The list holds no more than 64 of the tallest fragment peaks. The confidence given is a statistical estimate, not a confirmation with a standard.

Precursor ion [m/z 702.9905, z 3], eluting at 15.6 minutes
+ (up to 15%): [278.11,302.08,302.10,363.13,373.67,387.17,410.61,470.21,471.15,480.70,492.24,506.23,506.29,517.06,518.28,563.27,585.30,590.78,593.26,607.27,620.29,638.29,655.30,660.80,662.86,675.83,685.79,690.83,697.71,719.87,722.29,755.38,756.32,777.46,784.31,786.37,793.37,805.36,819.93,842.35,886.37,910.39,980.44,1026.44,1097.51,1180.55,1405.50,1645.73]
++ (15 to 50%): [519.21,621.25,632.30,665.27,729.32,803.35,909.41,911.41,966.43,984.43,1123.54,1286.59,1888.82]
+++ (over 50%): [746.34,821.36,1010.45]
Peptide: TVDEGYGVYLTYNLDGGDR, probability 99%
Theoretical neutral mass: 2105.9542 Da
Explained intensity: 67%
Backbone bonds with an ion: 9 of 18
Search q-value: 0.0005
Measured neutral mass: 2105.950 Da
Stretches of unproven order: T1-Y6, D15-R19
Ions assigned:
mz,ion
519.21,y_5
632.30,y_6 +L
746.34,y_7 +N
373.67,y_7^2
909.41,y_8 +Y
1010.45,y_9 +T
1123.54,y_10 +L
1286.59,y_11 +Y
665.27,b_6
722.29,b_7 +G
821.36,b_8 +V
984.43,b_9 +Y
1097.51,b_10 +L
387.17,y_4-NH3
729.32,y_7-NH3
1645.73,y_15-NH3
1888.82,y_17-H2O
803.35,b_8-H2O
966.43,b_9-H2O
1180.55,b_11-H2O
793.37,a_8
302.10,DEG internal
492.24,LTYN internal

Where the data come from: Protease for the digest: trypsin. Instrument: timsTOF Pro, CID.